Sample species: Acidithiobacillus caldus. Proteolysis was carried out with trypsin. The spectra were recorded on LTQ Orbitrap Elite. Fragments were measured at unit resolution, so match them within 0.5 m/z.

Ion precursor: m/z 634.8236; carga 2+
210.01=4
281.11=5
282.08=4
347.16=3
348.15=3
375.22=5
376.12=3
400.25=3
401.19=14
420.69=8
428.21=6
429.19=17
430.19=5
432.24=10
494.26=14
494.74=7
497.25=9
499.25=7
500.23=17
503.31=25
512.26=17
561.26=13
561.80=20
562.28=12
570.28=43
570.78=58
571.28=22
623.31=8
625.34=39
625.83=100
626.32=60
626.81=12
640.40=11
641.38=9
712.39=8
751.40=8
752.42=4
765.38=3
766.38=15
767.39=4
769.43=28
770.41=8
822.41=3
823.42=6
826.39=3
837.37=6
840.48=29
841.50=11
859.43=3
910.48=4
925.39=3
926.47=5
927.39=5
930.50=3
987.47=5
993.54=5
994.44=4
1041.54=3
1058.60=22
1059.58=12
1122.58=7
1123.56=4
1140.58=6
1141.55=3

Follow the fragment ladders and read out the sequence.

Neutral precursor mass: 1267.633 Da, from m/z 634.8236 at charge 2+.

Here is the y series, read from the C-terminus and starting from water plus a proton (19.018):
y ion 432.24: +413.22 = a gap, left open
y ion 503.31: +71.07 = A
y ion 640.40: +137.09 = H
y ion 769.43: +129.03 = E
y ion 840.48: +71.05 = A
y ion 987.47: +146.99 = F
y ion 1058.60: +71.13 = A
Step from the final y ion to the whole peptide (MH+): 210.04 = maybe L/I + P; order not shown

b ladder (N-terminus first), start = proton (1.007):
b ion 429.19: +428.18 = a gap, left open
b ion 500.23: +71.04 = A
b ion 766.38: +266.15 = maybe E + H; order not shown
b ion 837.37: +70.99 = A
b ion 993.54: +156.17 = R
b ion 1122.58: +129.04 = E
Remainder from the last b ion to MH+ minus water: 128.05 = K/Q

Combined: (210.04 Da)AFAEHARE(K/Q). These steps give only the mass of each gap.

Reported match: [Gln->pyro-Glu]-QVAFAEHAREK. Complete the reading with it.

210.04 Da is [Gln->pyro-Glu]-QV, whose residues add up to 210.100.
The peptide's calculated mass is 1267.631 Da.

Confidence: very high
Peaks accounted for:
  625.83 prec-18(2+)
  570.28 y10-18(2+)
  840.48 y7
  769.43 y6
  503.31 y4
  1058.60 y9
  561.80 b10(2+)
  429.19 b4
  500.23 b5
  766.38 b7
  494.26 y8(2+)
  401.19 a4
  1059.58 y9+i
  841.50 y7+i
  640.40 y5
  432.24 y3
  497.25 b9(2+)
  770.41 y6+i
  623.31 y5-17
  751.40 y6-18
  1122.58 b10
  823.42 y7-17
  837.37 b8
  1140.58 y10-17
  987.47 y8
  993.54 b9
  430.19 b4+i
  767.39 b7+i
  1123.56 b10+i
  994.44 b9+i
  822.41 y7-18
  1141.55 y10-17+i
  1041.54 y9-17